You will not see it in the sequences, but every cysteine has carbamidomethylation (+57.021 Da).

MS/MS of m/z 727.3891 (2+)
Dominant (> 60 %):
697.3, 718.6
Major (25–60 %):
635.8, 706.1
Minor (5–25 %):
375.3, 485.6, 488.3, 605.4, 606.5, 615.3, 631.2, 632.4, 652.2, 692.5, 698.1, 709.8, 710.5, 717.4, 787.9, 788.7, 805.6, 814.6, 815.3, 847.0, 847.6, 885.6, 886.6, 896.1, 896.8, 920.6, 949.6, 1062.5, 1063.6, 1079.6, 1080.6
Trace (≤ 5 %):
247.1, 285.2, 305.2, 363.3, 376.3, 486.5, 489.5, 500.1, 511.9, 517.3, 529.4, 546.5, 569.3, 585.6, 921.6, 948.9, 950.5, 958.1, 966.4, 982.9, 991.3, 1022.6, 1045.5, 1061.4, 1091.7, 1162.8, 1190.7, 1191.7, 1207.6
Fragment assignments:
- 247.1: y2 +LD
- 375.3: y3 +K
- 488.3: y4 +I
- 692.5: y6 +GF
- 805.6: y7 +I
- 920.6: y8 +D
- 1091.7: y9 +K(+43.01)
- 546.5: y9++
- 1162.8: y10 +A
- 363.3: b3 +QYA
- 966.4: b8
- 1079.6: b9 +I
- 517.3: b4-NH3
- 632.4: b5-NH3
- 949.6: b8-NH3
- 1062.5: b9-NH3
- 1190.7: b10-NH3
- 718.6: precursor-H2O++
- 376.3: y3 13C
- 489.5: y4 13C
- 921.6: y8 13C
- 950.5: b8-NH3 13C
- 1063.6: b9-NH3 13C
- 1080.6: b9 13C
- 1191.7: b10-NH3 13C
Peptide candidates:
- QYAK(+43.01)DIGFIKLD: good
PTMs: carbamylation on K4
Chemical formula: C67H104N16O20
Mass error: +1.6 ppm
Explained intensity: 33%
Bond coverage: 8 of 11
Protein match: Small ribosomal subunit protein uS14 (RPS29, P62273)
Protein positions: 45-56
Protein's organism: Homo sapiens
Observed mass: 1452.764 Da
Residues the ladder does not order: Q1-Y2, G7-F8, L11-D12

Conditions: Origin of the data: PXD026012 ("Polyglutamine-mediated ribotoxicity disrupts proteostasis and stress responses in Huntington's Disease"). Species in the dataset: Homo sapiens and Mus musculus. Proteins were subjected to digestion with trypsin. Low-resolution MS/MS; allow 0.5 m/z on fragment masses.